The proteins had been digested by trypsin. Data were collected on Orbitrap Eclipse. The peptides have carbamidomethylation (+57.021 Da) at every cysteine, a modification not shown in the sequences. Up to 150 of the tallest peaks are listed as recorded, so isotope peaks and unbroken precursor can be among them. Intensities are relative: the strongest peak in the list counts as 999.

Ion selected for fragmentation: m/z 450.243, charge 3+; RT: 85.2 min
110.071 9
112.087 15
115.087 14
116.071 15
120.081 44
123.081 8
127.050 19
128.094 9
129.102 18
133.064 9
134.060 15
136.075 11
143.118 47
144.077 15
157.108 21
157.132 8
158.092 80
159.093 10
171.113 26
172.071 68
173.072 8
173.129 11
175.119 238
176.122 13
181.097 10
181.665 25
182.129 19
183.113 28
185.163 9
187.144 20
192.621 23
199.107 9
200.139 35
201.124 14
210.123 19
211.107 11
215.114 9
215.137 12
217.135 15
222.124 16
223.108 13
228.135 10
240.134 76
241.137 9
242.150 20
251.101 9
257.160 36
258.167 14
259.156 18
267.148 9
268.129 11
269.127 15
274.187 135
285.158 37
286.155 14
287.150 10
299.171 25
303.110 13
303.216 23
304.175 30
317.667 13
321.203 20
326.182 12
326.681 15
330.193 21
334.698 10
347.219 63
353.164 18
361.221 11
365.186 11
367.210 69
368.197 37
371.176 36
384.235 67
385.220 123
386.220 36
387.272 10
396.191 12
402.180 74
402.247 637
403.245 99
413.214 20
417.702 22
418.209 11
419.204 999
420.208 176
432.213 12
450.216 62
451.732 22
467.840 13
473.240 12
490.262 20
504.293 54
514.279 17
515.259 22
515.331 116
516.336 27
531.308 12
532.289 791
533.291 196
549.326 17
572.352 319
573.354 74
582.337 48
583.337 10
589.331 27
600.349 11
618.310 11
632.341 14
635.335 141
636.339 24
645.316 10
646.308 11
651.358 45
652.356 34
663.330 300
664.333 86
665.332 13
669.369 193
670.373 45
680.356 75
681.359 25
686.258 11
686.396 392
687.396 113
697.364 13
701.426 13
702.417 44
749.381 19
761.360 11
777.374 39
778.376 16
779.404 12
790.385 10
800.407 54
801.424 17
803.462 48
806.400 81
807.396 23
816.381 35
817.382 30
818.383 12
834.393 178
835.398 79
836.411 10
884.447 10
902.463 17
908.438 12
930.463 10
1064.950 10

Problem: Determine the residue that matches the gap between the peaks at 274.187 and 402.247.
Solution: The peaks are 128.060 apart, matching glutamine (Q) with residue mass 128.059.

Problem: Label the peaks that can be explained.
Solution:
  175.119 y1+
  274.187 y2+
  402.247 y3+
  515.331 y4+
  258.167 y4++
  572.352 y5+
  686.396 y6+
  304.175 b2+
  419.204 b3+
  532.289 b4+
  663.330 b5+
  777.374 b6+
  834.393 b7+
  417.702 b7++
  157.108 y1-H2O+
  158.092 y1-NH3+
  257.160 y2-NH3+
  384.235 y3-H2O+
  385.220 y3-NH3+
  669.369 y6-NH3+
  800.407 y7-NH3+
  287.150 b2-NH3+
  144.077 b2-NH3++
  402.180 b3-NH3+
  514.279 b4-H2O+
  515.259 b4-NH3+
  645.316 b5-H2O+
  646.308 b5-NH3+
  816.381 b7-H2O+
  504.293 a4+
  635.335 a5+
  749.381 a6+
  806.400 a7+
  143.118 int(GI-CO)
  171.113 int(GI)
  172.071 int(NG)
  200.139 int(QV-CO)
  228.135 int(QV)
  242.150 int(IQ)
  285.158 int(NGI)
  299.171 int(GIQ)
  303.110 int(MNG)
  413.214 int(NGIQ)
  112.087 R-NH3 immonium
  120.081 F immonium
  176.122 y1+ M+1
  386.220 y3-NH3+ M+1
  420.208 b3+ M+1
  516.336 y4+ M+1
  533.291 b4+ M+1
  573.354 y5+ M+1
  636.339 a5+ M+1
  664.333 b5+ M+1
  665.332 b5+ M+2
  670.373 y6-NH3+ M+1
  687.396 y6+ M+1
  778.376 b6+ M+1
  807.396 a7+ M+1
  817.382 b7-H2O+ M+1
  818.383 b7-H2O+ M+2
  835.398 b7+ M+1

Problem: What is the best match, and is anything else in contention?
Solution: RFDLMNGIQVR (secure)

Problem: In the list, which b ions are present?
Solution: b2, b3, b4, b5, b6 and b7.

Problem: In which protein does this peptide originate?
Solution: Possible iron-regulated short-chain dehydrogenase/reductase (Rv3224, O05842), residues 112 to 122.